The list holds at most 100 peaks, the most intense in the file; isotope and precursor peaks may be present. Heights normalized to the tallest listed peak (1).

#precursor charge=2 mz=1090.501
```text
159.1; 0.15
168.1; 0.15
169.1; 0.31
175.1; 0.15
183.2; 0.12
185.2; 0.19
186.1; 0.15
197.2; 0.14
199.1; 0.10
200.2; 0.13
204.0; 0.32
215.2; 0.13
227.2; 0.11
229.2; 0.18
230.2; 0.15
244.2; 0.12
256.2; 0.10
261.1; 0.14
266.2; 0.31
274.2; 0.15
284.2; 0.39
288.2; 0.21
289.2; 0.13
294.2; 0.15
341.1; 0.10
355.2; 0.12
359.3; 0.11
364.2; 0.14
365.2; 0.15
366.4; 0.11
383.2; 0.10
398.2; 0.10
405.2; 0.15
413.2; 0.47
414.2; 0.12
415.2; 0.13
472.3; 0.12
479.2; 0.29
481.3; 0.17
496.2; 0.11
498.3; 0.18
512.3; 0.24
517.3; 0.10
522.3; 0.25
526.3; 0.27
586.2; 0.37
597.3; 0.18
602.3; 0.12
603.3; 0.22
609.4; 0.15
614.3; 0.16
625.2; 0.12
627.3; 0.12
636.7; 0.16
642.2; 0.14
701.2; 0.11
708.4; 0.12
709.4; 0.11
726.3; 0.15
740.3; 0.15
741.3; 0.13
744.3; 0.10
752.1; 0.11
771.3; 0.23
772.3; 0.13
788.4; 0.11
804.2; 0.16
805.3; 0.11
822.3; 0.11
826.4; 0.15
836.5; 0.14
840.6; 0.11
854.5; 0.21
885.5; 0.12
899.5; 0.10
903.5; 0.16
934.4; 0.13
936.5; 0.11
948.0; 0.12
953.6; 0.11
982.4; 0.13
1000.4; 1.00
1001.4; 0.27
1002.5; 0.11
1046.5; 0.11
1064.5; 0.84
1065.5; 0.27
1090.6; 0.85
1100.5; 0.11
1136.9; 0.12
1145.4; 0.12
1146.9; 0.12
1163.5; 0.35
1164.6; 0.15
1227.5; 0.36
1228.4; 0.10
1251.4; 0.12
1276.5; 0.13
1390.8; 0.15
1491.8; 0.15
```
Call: VPSVELTNLYPYCDYEM[Oxidation]K
Confidence: 0.99
Modifications: oxidation on M17
Elemental formula: C98H146N20O32S2
Monoisotopic mass: 2178.9853 Da
Share of listed intensity explained: 30%
Protein match: Integrin beta-4 (Itgb4, A2A863)
Organism: Mus musculus
Annotated peaks:
- y8, 1064.5
- b3, 284.2
- y4, 586.2
- y9, 1227.5
- b3-H2O, 266.2
- a2, 169.1
- y8 isotope, 1065.5
- b5, 512.3
- a6, 597.3
- y9++, 614.3
- y6, 804.2
- y3-H2O, 405.2
- y2, 294.2
- b7, 726.3
- b4-H2O, 365.2
- b2, 197.2
- b6, 625.2
- b7-H2O, 708.4
- a4, 355.2
- b9, 953.6
- y5, 701.2
- b9-NH3, 936.5
- b8, 840.6
- b4, 383.2
- a3, 256.2
- y14++, 899.5
- y9 isotope, 1228.4

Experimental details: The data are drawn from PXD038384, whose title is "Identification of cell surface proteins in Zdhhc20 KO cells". Taxonomy: Mus musculus. Cell surface proteins biotinylated with Sulfo-NHS-SS-biotin and enriched, then digested; about 1 µg loaded on Evotips and separated on an Evosep One (15 cm column, 44 min) coupled to an Orbitrap Fusion Lumos, positive mode, with ion trap CID MS2. Experimental condition: material: pancreatic cancer cells; genotype: wild type (parental); extract: cell surface biotinylation enrichment. The peptides come from proteins digested with trypsin. Measured on Orbitrap Fusion Lumos (HCD). Expect fragment mass errors of up to 0.5 m/z.